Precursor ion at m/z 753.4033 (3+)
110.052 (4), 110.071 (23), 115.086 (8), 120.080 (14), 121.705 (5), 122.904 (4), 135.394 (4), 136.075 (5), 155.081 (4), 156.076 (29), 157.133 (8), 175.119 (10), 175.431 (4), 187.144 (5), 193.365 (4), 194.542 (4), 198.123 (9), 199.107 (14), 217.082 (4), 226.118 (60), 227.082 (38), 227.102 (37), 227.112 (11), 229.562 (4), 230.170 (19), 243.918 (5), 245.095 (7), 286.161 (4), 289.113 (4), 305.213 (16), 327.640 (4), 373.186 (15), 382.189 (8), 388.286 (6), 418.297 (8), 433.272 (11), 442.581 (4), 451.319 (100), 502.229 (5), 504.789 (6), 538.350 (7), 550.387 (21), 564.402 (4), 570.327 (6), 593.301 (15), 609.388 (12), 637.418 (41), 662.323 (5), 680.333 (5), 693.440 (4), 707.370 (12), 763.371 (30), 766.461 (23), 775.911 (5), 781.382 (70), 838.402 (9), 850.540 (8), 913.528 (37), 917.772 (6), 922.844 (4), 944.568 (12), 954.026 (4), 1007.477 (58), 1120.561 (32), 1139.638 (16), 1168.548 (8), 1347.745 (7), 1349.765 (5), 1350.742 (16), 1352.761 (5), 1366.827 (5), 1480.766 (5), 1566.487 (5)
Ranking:
* (tmtpro)-GAC(cam)STPELPQFESVK(tmtpro), probability 99%
Modified residues: a TMTpro tag on the N-terminus, carbamidomethylation on C3 and a TMTpro tag on K15 | Precursor error: -1.3 ppm | Source protein: Band 4.1-like protein 1 (Epb41l1, Q9WTP0) | Protein's organism: Rattus norvegicus | Residues the ladder does not order: G1-A2, P6-E7, P9-Q10
Fragment matches: Imm-F (120.080); internal-PQ-CO (198.123); internal-TP (199.107); internal-ES (217.082); internal-PQ (226.118); internal-PE (227.102); intact tag (305.213); internal-PQF (373.186); b(2) (433.272); y(1) (451.319); internal-PQFE (502.229); y(2) (550.387); b(3) (593.301); y(3) (637.418); b(4)-H2O (662.323); b(4) (680.333); b(5)-H2O (763.371); y(4) (766.461); b(5) (781.382); y(5) (913.528); b(7) (1007.477); b(8) (1120.561)

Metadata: The sample originates from Rattus norvegicus. The sample: material: primary neurons. The sample was digested using trypsin. The instrument used was Orbitrap Exploris 480. The software merged each recognised isotope cluster into one peak at charge 1.